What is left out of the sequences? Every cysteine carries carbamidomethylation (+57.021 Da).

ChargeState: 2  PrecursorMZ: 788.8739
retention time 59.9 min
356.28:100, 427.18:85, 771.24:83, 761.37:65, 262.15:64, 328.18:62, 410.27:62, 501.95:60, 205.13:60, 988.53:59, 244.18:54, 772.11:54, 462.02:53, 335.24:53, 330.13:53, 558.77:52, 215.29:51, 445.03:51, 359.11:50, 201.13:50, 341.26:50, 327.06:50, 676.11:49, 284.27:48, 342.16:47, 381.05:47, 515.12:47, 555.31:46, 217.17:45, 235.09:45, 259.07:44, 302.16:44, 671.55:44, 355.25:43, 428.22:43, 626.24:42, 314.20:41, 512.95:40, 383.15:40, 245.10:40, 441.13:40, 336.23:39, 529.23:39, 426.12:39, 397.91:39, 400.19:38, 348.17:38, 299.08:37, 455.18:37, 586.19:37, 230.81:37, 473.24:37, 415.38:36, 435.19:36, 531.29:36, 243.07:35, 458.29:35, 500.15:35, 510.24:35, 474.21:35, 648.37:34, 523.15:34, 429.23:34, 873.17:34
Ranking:
- AAANVIMAELMAEGGE (fairly confident, 90%)
PTMs: none; Formula: C65H109N17O24S2; Calculated monoisotopic mass: 1575.7273 Da; Precursor error: +3.8 ppm; Matched intensity: 11%; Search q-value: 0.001; Taxon: Bacillus subtilis; Observed mass: 1575.733 Da; Order not fixed by the main ion series: A1-N4, I6-E13, G15-E16
Fragment ions:
y2	205.13
y3	262.15
b4	328.18
b5	427.18
b5-NH3	410.27

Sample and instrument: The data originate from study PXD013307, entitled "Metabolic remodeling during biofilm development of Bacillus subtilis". Sample organism: Bacillus subtilis subsp. subtilis NCIB 3610 = ATCC 6051 = DSM 10. The sample: strain: NCIB 3610; material: pellicle biofilm cells; time: 32 h. Enzyme: trypsin. The technique used to fragment the peptides was HCD. MS2 resolution: low (0.5 m/z tolerance).